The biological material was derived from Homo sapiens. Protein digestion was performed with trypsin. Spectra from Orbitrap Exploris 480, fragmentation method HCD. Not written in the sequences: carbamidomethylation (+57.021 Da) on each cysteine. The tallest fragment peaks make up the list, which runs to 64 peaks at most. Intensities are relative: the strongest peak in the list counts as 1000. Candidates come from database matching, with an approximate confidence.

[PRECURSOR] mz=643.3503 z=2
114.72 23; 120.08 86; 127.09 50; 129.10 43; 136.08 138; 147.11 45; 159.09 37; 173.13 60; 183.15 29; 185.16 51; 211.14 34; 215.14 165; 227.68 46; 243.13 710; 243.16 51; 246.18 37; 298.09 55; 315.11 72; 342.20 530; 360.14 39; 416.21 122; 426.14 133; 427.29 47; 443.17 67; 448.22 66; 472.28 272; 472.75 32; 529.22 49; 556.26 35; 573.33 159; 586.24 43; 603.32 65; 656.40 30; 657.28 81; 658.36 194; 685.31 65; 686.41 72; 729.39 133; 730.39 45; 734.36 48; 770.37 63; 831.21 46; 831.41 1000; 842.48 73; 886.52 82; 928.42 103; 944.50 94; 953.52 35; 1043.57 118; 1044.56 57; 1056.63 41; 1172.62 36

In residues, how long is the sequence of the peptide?
The peptide has 11 residues.

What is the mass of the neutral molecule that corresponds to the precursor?
The expression (m/z − 1.00728) × 2 evaluates to 1284.686 Da.

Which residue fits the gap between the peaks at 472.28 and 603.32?
A gap of 131.04 fits methionine (M), residue mass 131.04.

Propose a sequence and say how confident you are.
IEVIPMMPEVK
Conf.: 0.99
Alternatives: n/a

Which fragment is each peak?
129.10 is y1-H2O | 147.11 is y1 | 183.15 is IP-CO internal | 211.14 is IP internal | 215.14 is a2 | 243.13 is b2 | 246.18 is y2 | 342.20 is b3 | 360.14 is PMM internal | 416.21 is y7^2+ | 472.28 is y4 | 472.75 is y8^2+ | 586.24 is PMMPE internal | 603.32 is y5 | 685.31 is PMMPEV internal | 734.36 is y6 | 831.41 is y7 | 944.50 is y8 | 1043.57 is y9

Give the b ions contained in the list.
b2 and b3.

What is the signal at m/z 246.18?
What appears at m/z 246.18 is y2, namely the last 2 residues (VK), charge 1+.